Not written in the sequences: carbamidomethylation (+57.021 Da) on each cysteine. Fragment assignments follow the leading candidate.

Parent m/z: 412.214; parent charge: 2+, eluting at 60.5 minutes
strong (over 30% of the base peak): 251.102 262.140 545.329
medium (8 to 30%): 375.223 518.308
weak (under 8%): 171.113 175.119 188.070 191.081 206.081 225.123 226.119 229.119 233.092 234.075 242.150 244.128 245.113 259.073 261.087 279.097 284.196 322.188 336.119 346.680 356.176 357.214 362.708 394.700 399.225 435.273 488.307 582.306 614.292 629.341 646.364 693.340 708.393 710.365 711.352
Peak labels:
262.140,y2
375.223,y3
488.307,y4
545.329,y5
708.393,y6
279.097,b2
336.119,b3
244.128,y2-H2O
245.113,y2-NH3
357.214,y3-H2O
261.087,b2-H2O
251.102,a2
171.113,internal GL
229.119,internal ID
284.196,internal GLI
399.225,internal GLID
Likeliest peptide: DYGLIDK
Confidence: very high, 99%
Chemical formula: C37H58N8O13
Calculated mass: 822.4123 Da
Bonds covered: 5 of 6
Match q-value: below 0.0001
Source protein: ATP-dependent Clp protease proteolytic subunit (clpP, O67357)
Protein positions: 189-195
Protein's organism: Aquifex aeolicus

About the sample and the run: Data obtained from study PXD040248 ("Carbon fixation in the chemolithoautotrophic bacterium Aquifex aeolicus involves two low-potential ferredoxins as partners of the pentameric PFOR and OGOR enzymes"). The sample was sourced from Aquifex aeolicus. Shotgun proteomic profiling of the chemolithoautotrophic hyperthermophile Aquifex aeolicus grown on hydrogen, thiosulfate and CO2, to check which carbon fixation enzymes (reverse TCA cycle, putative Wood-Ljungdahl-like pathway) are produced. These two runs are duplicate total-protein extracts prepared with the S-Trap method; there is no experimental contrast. Sample details: strain: VF5; material: cells; medium: SME mineral medium with thiosulfate under H2/CO2; time: late exponential phase; extract: total protein extract (5% SDS), S-Trap digestion. Proteins were subjected to digestion with trypsin. Measured on Q Exactive (HCD).